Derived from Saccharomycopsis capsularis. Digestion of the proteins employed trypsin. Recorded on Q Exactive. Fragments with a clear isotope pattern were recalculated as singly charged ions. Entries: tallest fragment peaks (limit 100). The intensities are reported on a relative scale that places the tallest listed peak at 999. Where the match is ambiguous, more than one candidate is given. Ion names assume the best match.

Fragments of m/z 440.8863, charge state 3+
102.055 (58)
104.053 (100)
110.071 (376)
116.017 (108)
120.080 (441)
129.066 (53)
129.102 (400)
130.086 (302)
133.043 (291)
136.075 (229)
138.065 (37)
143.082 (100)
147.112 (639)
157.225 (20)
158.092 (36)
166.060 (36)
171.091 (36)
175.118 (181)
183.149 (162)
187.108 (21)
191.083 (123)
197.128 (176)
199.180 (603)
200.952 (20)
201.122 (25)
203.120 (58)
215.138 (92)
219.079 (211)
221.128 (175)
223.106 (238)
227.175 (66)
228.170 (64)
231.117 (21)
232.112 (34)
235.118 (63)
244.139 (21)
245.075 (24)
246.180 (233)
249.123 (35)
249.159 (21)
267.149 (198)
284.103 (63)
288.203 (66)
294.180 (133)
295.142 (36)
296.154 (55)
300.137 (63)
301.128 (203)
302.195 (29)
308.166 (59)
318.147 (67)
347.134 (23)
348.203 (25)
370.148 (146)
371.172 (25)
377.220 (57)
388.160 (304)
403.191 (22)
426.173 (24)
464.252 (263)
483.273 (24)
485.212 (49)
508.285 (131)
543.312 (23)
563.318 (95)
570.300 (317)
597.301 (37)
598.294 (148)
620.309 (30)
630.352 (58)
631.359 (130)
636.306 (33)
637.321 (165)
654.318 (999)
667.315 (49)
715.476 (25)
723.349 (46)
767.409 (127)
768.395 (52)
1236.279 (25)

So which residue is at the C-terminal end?
Lysine, written K.

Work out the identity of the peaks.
{"y1 +K": 147.112, "y2 +V": 246.180, "y4 +AM[Oxidation]": 464.252, "y5 +V": 563.318, "y6 +C[Carbamidomethyl]": 723.349, "b3 +SYH": 388.160, "b4 +P": 485.212, "b5 +I": 598.294, "y1-H2O": 129.102, "y1-NH3": 130.086, "y2-H2O": 228.170, "b3-H2O": 370.148, "a2": 223.106, "a5": 570.300, "internal VAM[Oxidation]": 318.147, "internal HPI": 348.203, "internal PIC[Carbamidomethyl]": 371.172, "imm. M": 104.053, "imm. H": 110.071, "imm. C(cam)": 133.043, "imm. Y": 136.075}

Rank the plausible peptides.
SYHPIC[Carbamidomethyl]VAM[Oxidation]VK (near certain, 99%)